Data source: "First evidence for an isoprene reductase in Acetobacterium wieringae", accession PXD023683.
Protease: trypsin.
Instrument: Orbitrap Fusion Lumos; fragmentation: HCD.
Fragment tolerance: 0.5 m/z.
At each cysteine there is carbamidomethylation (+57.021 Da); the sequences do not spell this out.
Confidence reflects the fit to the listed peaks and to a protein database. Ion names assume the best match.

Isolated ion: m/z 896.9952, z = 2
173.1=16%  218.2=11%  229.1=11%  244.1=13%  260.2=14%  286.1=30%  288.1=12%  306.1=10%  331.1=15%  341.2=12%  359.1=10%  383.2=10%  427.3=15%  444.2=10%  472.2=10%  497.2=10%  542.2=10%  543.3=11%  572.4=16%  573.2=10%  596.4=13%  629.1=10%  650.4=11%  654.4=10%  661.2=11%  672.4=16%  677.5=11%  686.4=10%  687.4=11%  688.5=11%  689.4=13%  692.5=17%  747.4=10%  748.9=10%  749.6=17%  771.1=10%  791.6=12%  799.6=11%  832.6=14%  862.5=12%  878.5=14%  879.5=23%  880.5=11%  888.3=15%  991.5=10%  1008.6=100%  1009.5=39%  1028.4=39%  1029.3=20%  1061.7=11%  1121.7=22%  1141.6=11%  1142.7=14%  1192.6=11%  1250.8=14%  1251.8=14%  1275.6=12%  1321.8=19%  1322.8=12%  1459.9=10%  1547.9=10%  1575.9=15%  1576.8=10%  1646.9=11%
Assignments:
y(2)	218.2
y(9)	1008.6
y(10)	1121.7
y(11)	1250.8
y(12)	1321.8
b(3)	244.1
b(4)	359.1
b(5)	472.2
b(6)	543.3
b(7)	672.4
b(15)	1575.9
b(16)	1646.9
y(9)-NH3	991.5
b(4)-H2O	341.2
b(7)-H2O	654.4
b(14)-NH3	1459.9
a(4)	331.1
a(5)	444.2
a(15)	1547.9
p-H2O++	888.3
y(9) 13C	1009.5
y(12) 13C	1322.8
b(15) 13C	1576.8
Call: GVSDLAELPPREVLVAQ
Confidence: 0.99
Formula: C79H133N21O26
Precursor error: +1.6 ppm
Measured neutral mass: 1791.976 Da